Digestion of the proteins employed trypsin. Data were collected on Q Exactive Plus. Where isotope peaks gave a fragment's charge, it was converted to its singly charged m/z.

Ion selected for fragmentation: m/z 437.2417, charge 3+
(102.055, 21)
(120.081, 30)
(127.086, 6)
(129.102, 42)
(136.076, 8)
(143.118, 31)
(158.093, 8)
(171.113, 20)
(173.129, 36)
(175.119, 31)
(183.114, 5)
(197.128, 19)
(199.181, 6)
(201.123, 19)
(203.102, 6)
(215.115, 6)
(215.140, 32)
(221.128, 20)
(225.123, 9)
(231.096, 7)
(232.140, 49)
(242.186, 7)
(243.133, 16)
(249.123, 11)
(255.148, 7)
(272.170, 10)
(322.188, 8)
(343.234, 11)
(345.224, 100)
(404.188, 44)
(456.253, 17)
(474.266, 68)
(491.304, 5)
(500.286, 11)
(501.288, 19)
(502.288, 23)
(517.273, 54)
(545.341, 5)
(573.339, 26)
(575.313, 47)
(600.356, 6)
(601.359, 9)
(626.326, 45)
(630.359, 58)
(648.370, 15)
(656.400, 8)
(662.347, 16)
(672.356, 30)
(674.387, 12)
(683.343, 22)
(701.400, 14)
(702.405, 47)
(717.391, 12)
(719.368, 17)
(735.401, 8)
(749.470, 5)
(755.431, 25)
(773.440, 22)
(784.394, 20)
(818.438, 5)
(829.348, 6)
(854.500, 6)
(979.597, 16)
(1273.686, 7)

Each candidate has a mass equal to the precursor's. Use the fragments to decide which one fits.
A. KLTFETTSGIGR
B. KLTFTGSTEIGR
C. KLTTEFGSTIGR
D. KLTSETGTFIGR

B: KLTFTGSTEIGR.

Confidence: 99%
Labelled peaks:
m/z 345.224: y3
m/z 474.266: y4
m/z 630.359: b6-18
m/z 232.140: y2
m/z 575.313: y5
m/z 175.119: y1
m/z 120.081: imm. F
m/z 573.339: b5-18
m/z 102.055: imm. E
m/z 719.368: y7
m/z 456.253: y4-18
m/z 662.347: y6
m/z 648.370: b6
m/z 717.391: b7-18
m/z 343.234: b3
m/z 735.401: b7
m/z 158.093: y1-17
m/z 242.186: b2
m/z 215.115: y2-17
m/z 818.438: b8-18